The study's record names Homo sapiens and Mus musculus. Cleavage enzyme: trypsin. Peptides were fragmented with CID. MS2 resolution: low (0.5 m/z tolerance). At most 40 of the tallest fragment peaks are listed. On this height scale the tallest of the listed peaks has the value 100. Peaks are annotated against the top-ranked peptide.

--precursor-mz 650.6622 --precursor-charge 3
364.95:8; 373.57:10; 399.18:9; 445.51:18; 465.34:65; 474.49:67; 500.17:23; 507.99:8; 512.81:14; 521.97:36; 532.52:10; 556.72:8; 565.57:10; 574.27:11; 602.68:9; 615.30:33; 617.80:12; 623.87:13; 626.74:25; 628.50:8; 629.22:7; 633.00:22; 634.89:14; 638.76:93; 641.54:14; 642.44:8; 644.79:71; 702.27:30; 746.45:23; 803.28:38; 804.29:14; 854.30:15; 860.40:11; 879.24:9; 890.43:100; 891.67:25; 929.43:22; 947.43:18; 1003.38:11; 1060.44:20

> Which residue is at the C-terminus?
Arginine (R).

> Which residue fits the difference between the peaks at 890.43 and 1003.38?
Gap: 112.95 | Match: leucine or isoleucine (L/I) | Residue mass: 113.08

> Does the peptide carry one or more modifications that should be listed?
Yes. On the peptide: a TMT 6/10/11-plex tag on the N-terminus.

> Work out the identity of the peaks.
y3 +SHR at 399.18, y4 +T at 500.17, y5 +D at 615.30, y6 +S at 702.27, y7 +T at 803.28, y8 +S at 890.43, y9 +L at 1003.38, y11^2 +NS at 602.68, b5 at 746.45, b6 +N at 860.40, b7 +S at 947.43, b7^2 at 474.49, b8 +L at 1060.44, b9^2 +S at 574.27, b7-18 at 929.43, b8-18^2 at 521.97, b9-18^2 at 565.57, y8^2 or b2 at 445.51, p-18^3 at 644.79, y7 13C at 804.29

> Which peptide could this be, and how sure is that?
[+229.1629]-SQSLTNSLSTSDTSHR
Confidence: 0.99